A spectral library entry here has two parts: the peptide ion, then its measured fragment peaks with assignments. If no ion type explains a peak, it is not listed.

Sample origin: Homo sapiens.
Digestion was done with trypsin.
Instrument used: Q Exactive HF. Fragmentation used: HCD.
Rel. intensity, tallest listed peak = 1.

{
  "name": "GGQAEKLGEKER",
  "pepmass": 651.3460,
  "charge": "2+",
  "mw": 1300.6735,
  "mz": [101.072,115.051,157.108,175.120,243.110,304.164,314.146,426.168,430.258,432.259,443.190,494.780,530.293,561.303,585.320,585.810,594.326,618.323,622.840,642.346,642.836,666.364,684.369,731.408,859.504,870.432,988.548,1059.583,1127.578],
  "rel": [0.41,0.13,0.09,0.71,0.57,0.08,0.32,0.09,0.10,0.25,0.25,0.14,0.37,0.13,0.11,0.20,0.15,0.99,0.15,0.50,0.77,0.09,0.36,1.00,0.76,0.09,0.55,0.50,0.13],
  "ion": ["imm. Q","b(2)","y(1)-H2O","y(1)","b(3)","y(2)","b(4)","b(5)-NH3","y(7)++","y(3)","b(5)","y(8)++","y(9)++","y(4)","y(10)-H2O++","y(10)-NH3++","y(10)++","y(5)","y(11)++","prec-H2O++","prec-NH3++","b(7)-H2O","b(7)","y(6)","y(7)","b(9)","y(8)","y(9)","b(11)"]
}
Reliability: 0.99

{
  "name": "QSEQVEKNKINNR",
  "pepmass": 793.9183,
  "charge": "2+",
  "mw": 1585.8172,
  "mz": [175.119,198.088,199.072,216.098,289.163,327.131,328.117,345.140,403.207,455.191,456.175,473.200,554.262,555.246,613.344,621.854,622.354,644.390,677.375,686.376,729.881,758.432,784.914,785.408,886.525,998.551,1015.567,1114.636,1242.707],
  "rel": [0.06,0.02,0.02,0.03,0.02,0.03,0.02,0.06,0.07,0.03,0.06,0.04,0.03,0.04,0.03,0.03,0.04,0.05,0.02,0.05,0.06,0.13,0.40,1.00,0.13,0.03,0.19,0.10,0.03],
  "ion": ["y(1)","b(2)-H2O","b(2)-NH3","b(2)","y(2)","b(3)-H2O","b(3)-NH3","b(3)","y(3)","b(4)-H2O","b(4)-NH3","b(4)","b(5)-H2O","b(5)-NH3","y(10)-NH3++","y(10)++","y(10)++ 13C","y(5)","y(11)-H2O++","y(11)++","y(12)++","y(6)","prec-H2O++","prec-NH3++","y(7)","y(8)-NH3","y(8)","y(9)","y(10)"]
}
Reliability: 0.99

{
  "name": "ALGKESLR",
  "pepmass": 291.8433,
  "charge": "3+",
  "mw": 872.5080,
  "mz": [84.082,86.097,157.134,158.094,175.120,288.206,308.176,316.692,336.198,345.201,375.235,401.744,486.273,504.279,632.376,689.396],
  "rel": [0.17,1.00,0.42,0.05,0.17,0.05,0.09,0.09,0.05,0.32,0.21,0.12,0.08,0.59,0.04,0.11],
  "ion": ["imm. K-NH3","imm. L/I","a(2)","y(1)-NH3","y(1)","y(2)","y(5)-NH3++","y(5)++","y(6)-H2O++","y(6)++","y(3)","y(7)++","y(4)-H2O","y(4)","y(5)","y(6)"]
}
Reliability: 0.99

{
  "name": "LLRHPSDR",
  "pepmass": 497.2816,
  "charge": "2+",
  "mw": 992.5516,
  "mz": [70.066,86.097,110.072,112.087,157.108,158.092,175.119,199.181,227.176,306.148,366.250,375.684,383.276,410.230,432.233,440.742,457.205,474.231,488.278,488.771,503.308,520.336,593.277,611.290,750.361,819.447],
  "rel": [0.18,0.34,0.33,0.12,0.04,0.05,1.00,0.24,0.11,0.06,0.03,0.06,0.22,0.03,0.09,0.05,0.04,0.22,0.21,0.47,0.04,0.11,0.04,0.26,0.05,0.43],
  "ion": ["imm. P","imm. L/I","imm. H","imm. R-NH3","y(1)-H2O","y(1)-NH3","y(1)","a(2)","b(2)","y(5)++","b(3)-NH3","y(6)-NH3++","b(3)","b(7)++","y(7)-NH3++","y(7)++","y(4)-NH3","y(4)","prec-H2O++","prec-NH3++","b(4)-NH3","b(4)","y(5)-H2O","y(5)","y(6)-NH3","b(7)"]
}
Reliability: 0.95

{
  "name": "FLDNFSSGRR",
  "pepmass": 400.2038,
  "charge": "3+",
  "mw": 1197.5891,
  "mz": [86.097,88.040,112.088,120.082,175.120,201.124,202.084,229.121,230.079,233.166,261.161,281.658,355.189,371.220,377.149,403.702,412.213,458.250,460.724,461.217,469.727,475.278,517.262,526.270,545.282,562.309,692.352],
  "rel": [0.34,0.02,0.03,1.00,0.19,0.02,0.02,0.02,0.08,0.27,0.03,0.02,0.06,0.02,0.02,0.04,0.41,0.05,0.04,0.05,0.71,0.02,0.02,0.39,0.08,0.04,0.03],
  "ion": ["imm. L/I","imm. D","imm. R-NH3","imm. F","y(1)","int(LD-CO)","int(DN-CO)","int(LD)","int(DN)","a(2)","b(2)","y(5)++","y(6)++","y(3)-NH3","int(DNF)","y(7)-NH3++","y(7)++","y(4)-NH3","y(8)-H2O++","y(8)-NH3++","y(8)++","y(4)","y(9)-H2O++","y(9)++","y(5)-NH3","y(5)","y(6)-NH3"]
}
Reliability: 0.99